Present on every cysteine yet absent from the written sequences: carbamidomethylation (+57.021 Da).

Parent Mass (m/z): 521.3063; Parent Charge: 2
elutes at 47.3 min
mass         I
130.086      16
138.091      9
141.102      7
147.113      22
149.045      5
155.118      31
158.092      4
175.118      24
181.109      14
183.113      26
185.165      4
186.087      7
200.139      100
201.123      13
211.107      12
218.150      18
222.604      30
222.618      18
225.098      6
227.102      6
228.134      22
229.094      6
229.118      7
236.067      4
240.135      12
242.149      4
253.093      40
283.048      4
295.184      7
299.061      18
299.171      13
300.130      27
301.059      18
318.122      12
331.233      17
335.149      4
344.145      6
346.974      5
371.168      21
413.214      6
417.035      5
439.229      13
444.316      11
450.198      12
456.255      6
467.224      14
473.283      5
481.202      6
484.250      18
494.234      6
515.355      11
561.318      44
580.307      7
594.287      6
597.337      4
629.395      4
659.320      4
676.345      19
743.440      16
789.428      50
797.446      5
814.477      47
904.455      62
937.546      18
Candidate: NLANNALIAK [firm]
PTMs: none | Precursor error: +0.2 ppm | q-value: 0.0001 | Protein match: threonine--tRNA ligase (KK1_012472, A0A151TGM6) | Protein's organism: Cajanus cajan | Precursor neutral mass: 1040.598 Da | Order not shown by the fragments: N1-L2
What each peak is:
y1: 147.113
y2: 218.150
y3: 331.233
y4: 444.316
y5: 515.355
y6: 629.395
y7: 743.440
y8: 814.477
b2: 228.134
b3: 299.171
b4: 413.214
y1-NH3: 130.086
y2-NH3: 201.123
y8-NH3: 797.446
b2-NH3: 211.107
a2: 200.139
ANN internal: 300.130
ANNA internal: 371.168

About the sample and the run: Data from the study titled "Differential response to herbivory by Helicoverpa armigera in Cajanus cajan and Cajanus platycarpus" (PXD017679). Biological source: Cajanus cajan. Sample conditions: material: leaf. Proteins were subjected to digestion with trypsin. The peptides were measured on Q Exactive HF.